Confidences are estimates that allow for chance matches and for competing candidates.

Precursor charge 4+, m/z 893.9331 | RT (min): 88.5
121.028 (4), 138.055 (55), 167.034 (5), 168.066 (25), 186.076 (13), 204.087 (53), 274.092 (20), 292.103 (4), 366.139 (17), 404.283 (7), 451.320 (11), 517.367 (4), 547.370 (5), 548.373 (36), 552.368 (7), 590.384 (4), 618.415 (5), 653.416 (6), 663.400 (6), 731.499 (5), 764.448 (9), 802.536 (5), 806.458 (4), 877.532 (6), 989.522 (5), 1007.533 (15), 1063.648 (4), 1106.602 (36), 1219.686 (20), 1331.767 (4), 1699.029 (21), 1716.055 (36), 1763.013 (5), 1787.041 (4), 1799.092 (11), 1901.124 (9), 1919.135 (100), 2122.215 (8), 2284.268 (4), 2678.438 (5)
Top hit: (+304.21)-VLTLANFTTK(+304.21), glycosylated (about 1857 Da of glycan, composition uncertain), fairly confident, 90%
Precursor neutral mass: 3571.703 Da
Annotation: {"138.055": "HexNAc fragment oxonium", "168.066": "HexNAc-2H2O oxonium", "186.076": "HexNAc-H2O oxonium", "204.087": "HexNAc oxonium", "274.092": "NeuAc-H2O oxonium", "292.103": "NeuAc oxonium", "366.139": "HexHexNAc oxonium", "404.283": "b1", "451.320": "y1", "517.367": "b2", "552.368": "y2", "618.415": "b3", "653.416": "y3", "731.499": "b4", "802.536": "b5", "1063.648": "b7", "1716.055": "Y0", "1919.135": "Y1", "2122.215": "Y2", "2284.268": "Y3"}

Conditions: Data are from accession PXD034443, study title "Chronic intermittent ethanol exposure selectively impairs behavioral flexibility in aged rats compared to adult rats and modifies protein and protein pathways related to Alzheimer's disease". The sample was obtained from Rattus norvegicus. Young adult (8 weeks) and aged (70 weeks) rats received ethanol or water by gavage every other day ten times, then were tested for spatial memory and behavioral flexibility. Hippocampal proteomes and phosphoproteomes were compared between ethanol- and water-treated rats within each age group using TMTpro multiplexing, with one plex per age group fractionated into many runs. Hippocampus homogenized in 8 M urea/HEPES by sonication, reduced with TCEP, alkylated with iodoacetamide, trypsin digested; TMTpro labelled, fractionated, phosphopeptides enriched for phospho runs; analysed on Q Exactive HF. Conditions of this sample: material: hippocampus; time: young adult (8 weeks old at start); tmt mix: ethanol gavage and water gavage rats; fraction: 16. The digestion used trypsin. The spectra were recorded on Q Exactive HF.